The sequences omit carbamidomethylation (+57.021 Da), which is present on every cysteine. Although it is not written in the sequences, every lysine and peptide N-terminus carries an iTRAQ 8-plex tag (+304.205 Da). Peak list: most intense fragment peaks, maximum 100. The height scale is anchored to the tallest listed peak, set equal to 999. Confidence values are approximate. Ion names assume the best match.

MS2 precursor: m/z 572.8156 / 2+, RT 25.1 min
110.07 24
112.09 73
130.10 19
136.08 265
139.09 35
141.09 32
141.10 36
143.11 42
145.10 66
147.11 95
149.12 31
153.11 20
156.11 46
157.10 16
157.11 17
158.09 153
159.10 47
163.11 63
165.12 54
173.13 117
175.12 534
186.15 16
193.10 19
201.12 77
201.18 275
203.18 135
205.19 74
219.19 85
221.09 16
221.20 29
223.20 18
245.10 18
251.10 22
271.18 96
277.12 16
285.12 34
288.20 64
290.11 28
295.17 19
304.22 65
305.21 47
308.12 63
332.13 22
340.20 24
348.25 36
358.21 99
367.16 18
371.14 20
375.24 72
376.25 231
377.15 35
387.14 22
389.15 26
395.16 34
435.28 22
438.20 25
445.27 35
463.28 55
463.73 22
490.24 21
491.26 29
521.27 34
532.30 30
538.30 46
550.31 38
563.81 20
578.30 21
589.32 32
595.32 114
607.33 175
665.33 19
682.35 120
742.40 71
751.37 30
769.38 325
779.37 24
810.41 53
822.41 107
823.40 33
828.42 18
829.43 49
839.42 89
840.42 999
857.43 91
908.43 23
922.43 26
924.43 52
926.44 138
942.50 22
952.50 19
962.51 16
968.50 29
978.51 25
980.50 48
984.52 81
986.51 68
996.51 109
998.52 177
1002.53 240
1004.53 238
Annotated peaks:
| m/z | ion |
|---|---|
| 175.12 | y1 |
| 288.20 | y2 |
| 375.24 | y3 |
| 538.30 | y4 |
| 595.32 | y5 |
| 682.35 | y6 |
| 769.38 | y7 |
| 376.25 | b1 |
| 463.28 | b2 |
| 550.31 | b3 |
| 607.33 | b4 |
| 857.43 | b6 |
| 157.11 | y1-H2O |
| 158.09 | y1-NH3 |
| 271.18 | y2-NH3 |
| 358.21 | y3-NH3 |
| 521.27 | y4-NH3 |
| 578.30 | y5-NH3 |
| 665.33 | y6-NH3 |
| 751.37 | y7-H2O |
| 445.27 | b2-H2O |
| 532.30 | b3-H2O |
| 589.32 | b4-H2O |
| 839.42 | b6-H2O |
| 952.50 | b7-H2O |
| 348.25 | a1 |
| 435.28 | a2 |
| 829.43 | a6 |
| 563.81 | prec-H2O^2 |
| 290.11 | int SGY-H2O |
| 308.12 | int SGY |
| 395.16 | int SSGY |
| 112.09 | Imm-R-NH3 |
| 136.08 | Imm-Y |
| 305.21 | cleaved tag |
Top hit: ASSGYSLR
ID confidence: 99%
Modifications: only the fixed ones | Calculated mass: 1143.6191 Da | Mass error: -2.1 ppm | Bonds covered: 7 of 7 | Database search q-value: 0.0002 | Precursor neutral mass: 1143.617 Da

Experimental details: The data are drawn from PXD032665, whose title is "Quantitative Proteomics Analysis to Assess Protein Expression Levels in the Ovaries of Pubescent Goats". The sample originates from Capra hircus. Sample conditions: strain: Anhui white goat; material: ovary; itraq mix: prepubertal and pubertal ovaries. Proteolysis: trypsin. MS used: Q Exactive HF.